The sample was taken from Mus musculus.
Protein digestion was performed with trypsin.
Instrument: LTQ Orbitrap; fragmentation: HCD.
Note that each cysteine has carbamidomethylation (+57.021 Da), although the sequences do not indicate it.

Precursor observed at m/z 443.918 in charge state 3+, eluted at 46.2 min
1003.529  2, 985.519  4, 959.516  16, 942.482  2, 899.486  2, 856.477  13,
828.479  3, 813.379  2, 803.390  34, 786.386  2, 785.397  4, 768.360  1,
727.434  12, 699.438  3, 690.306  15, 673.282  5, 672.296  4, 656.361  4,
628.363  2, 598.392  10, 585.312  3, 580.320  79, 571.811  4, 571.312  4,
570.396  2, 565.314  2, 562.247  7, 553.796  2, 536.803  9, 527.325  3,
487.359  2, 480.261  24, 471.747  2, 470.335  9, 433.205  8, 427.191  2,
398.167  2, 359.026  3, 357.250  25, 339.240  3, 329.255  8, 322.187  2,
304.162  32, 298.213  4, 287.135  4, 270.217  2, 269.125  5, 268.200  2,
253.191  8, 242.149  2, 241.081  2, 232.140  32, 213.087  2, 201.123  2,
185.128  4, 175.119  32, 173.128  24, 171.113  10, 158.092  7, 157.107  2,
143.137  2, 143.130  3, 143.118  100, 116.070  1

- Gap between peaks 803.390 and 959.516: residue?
  Difference 156.126, in line with lysine (K) with dimethylation (residue mass 156.126).

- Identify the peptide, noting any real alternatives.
  1. GISIK(me2)LQEEER	90%

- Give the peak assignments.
  143.12 = a2; 157.11 = y1-H2O; 158.09 = y1-NH3; 171.11 = b2; 173.13 = int(IS-CO); 175.12 = y1; 201.12 = int(IS); 242.15 = int(LQ); 270.22 = int(IK(me2)); 287.14 = y2-NH3; 304.16 = y2; 339.24 = int(SIK(me2)-H2O); 357.25 = int(SIK(me2)); 433.21 = y3; 470.34 = int(ISIK(me2)); 471.75 = y7-NH3++; 480.26 = y7++; 536.80 = y8++; 562.25 = y4; 571.31 = y9-H2O++; 571.81 = y9-NH3++; 580.32 = y9++; 672.30 = y5-H2O; 673.28 = y5-NH3; 690.31 = y5; 803.39 = y6; 942.48 = y7-NH3; 959.52 = y7

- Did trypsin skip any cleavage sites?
  Count: 0.

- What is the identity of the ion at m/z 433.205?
  What appears at m/z 433.205 is y3, namely the last 3 residues (EER), charge 1+.

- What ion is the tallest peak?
  The peak at m/z 143.118 comes from a2, that is, the first 2 residues (GI), charge 1+, minus CO.